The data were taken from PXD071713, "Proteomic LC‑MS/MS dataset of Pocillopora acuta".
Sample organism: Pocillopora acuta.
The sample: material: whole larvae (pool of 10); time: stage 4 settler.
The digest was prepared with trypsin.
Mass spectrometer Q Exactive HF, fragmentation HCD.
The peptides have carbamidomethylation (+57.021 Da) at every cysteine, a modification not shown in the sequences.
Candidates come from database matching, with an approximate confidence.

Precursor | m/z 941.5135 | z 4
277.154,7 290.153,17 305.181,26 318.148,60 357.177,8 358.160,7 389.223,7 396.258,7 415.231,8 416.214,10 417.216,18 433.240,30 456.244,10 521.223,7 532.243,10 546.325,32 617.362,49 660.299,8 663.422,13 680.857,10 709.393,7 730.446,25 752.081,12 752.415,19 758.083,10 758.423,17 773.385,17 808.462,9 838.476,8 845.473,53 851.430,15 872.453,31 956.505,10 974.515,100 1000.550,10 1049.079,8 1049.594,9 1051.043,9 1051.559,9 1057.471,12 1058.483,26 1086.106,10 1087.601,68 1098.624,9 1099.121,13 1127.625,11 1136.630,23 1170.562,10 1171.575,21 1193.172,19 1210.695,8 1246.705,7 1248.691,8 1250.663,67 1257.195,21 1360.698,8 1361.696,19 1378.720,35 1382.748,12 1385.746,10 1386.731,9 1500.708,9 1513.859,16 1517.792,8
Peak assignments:
974.515  y_9
1087.601  y_10
1250.663  y_11
318.148  b_3
845.473  y_8
617.362  y_6
1378.720  y_12
546.325  y_5
872.453  b_8
433.240  y_4
305.181  y_3
730.446  y_7
1136.630  b_22^2+
1257.195  b_24^2+
1361.696  y_12-17
1193.172  b_23^2+
417.216  b_4
758.423  b_22^3+ iso1
290.153  a_3
773.385  b_7
1127.625  b_22-18^2+
758.083  b_22^3+
532.243  b_5
956.505  y_9-18
1086.106  b_21^2+
416.214  y_4-17
680.857  y_12-18^2+
1000.550  b_9
456.244  int. LVDQ
808.462  b_8-64
1051.043  y_19^2+
357.177  int. DQL
1210.695  b_11
660.299  b_6
415.231  y_4-18
396.258  int. KPLG
358.160  int. LED
277.154  int. YL
521.223  int. YLED
389.223  a_4
709.393  b_7-64
Interpretation: M(ox)GLVDQLVKPLGPGLKPPAENTLQYLEDIAIQSAK (prob. 99%)
Mods: oxidation on M1
Chemical formula: C169H280N42O52S
Theoretical neutral mass: 3762.0277 Da
Precursor mass error: -0.8 ppm
Backbone bonds with an ion: 21 of 34
Observed mass: 3762.025 Da
Order not fixed by the main ion series: M1-L3, P10-L11, G12-K16, P17-N21, S33-K35